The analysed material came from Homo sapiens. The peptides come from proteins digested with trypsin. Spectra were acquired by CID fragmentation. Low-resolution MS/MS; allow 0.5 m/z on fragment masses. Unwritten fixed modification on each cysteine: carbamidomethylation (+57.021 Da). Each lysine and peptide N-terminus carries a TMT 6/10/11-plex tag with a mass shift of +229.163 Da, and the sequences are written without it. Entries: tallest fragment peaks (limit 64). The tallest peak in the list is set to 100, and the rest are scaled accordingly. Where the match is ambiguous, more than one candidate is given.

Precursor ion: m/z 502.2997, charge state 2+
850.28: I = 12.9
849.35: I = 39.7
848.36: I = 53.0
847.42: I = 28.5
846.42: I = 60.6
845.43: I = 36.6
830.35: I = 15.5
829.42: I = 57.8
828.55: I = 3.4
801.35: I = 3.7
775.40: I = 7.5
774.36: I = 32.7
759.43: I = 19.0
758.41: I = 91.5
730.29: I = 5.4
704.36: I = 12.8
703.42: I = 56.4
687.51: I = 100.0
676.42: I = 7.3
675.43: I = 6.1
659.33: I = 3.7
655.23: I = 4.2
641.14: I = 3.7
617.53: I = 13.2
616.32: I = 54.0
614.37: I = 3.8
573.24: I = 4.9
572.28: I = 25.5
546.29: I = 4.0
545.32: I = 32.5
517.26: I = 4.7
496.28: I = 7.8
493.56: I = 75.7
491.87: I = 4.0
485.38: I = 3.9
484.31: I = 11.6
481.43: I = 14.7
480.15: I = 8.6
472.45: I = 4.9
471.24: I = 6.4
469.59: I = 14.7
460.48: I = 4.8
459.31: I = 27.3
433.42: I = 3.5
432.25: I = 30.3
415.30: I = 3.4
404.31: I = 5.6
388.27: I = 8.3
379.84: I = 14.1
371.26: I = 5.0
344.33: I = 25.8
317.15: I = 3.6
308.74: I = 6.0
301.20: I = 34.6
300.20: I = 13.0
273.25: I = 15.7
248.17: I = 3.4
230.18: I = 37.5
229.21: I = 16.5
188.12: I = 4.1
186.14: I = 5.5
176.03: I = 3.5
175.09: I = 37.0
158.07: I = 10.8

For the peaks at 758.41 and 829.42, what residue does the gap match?
It works out to 71.01, which fits alanine (A) (residue mass 71.04).

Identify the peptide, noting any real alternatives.
AMIAAAAR
Certainty: confident, 99%
Runners-up: none close

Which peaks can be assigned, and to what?
b5 at 687.51, b6 at 758.41, p-H2O++ at 493.56, b7 at 829.42, y7 at 703.42, b4 at 616.32, y5++ at 230.18, y1 at 175.09, b1 at 301.20, b3 at 545.32, b2 at 432.25, y5 at 459.31, y6 at 572.28, b6 isotope at 759.43, y2-NH3 at 229.21, a1 at 273.25, b7 isotope at 830.35, y3-NH3 at 300.20, y7 isotope at 704.36, y1-NH3 at 158.07, y4 at 388.27, a2 at 404.31, y4-NH3 at 371.26, y6 isotope at 573.24, y5 isotope at 460.48, a3 at 517.26, b3 isotope at 546.29, y3 at 317.15, b2 isotope at 433.42

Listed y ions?
y1, y3, y4, y5, y6 and y7.

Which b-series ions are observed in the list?
b1, b2, b3, b4, b5, b6 and b7.

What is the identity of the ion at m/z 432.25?
The peak at m/z 432.25 is assigned to b2, which represents the first 2 residues (AM), charge 1+.